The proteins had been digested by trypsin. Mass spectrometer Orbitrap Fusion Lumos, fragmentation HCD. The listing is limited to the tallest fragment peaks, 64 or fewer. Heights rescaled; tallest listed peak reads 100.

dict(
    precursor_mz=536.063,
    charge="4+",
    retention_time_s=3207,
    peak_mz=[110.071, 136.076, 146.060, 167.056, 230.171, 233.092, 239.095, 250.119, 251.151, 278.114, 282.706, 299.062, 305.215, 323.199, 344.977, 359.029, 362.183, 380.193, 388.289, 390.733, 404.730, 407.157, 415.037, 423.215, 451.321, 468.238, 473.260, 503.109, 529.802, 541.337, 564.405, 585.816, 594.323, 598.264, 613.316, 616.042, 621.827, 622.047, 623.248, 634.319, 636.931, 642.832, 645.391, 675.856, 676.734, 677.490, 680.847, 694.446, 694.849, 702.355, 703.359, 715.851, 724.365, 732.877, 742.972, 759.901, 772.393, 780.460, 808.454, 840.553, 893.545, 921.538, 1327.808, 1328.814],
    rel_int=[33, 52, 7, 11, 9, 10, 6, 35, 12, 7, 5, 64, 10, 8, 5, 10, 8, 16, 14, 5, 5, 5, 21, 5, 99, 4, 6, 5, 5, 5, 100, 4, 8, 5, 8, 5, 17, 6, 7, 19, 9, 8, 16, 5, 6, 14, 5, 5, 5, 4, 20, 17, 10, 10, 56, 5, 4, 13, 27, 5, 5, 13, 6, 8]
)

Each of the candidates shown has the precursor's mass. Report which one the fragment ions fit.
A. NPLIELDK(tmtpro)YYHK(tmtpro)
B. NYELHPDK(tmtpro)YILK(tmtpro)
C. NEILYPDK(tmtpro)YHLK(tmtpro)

Option B. b and y ion matches: 2 for A, 13 for B and 3 for C.

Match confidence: 99%
Peaks accounted for: 564.405 -> y2+, 451.321 -> y1+, 742.972 -> y7++, 136.076 -> Y immonium, 250.119 -> a2+, 110.071 -> H immonium, 808.454 -> int PDK(tmtpro)Y, 645.391 -> int PDK(tmtpro), 380.193 -> int ELH, 677.490 -> y3+, 921.538 -> int PDK(tmtpro)YI, 251.151 -> int LH, 305.215 -> cleaved tag, 724.365 -> b9-NH3++, 732.877 -> b9++, 636.931 -> y5++, 642.832 -> b8-NH3++, 362.183 -> int ELH-H2O, 278.114 -> b2+, 622.047 -> y10+++, 541.337 -> y8+++, 407.157 -> b3+, 694.446 -> y6++, 282.706 -> y2++, 840.553 -> y4+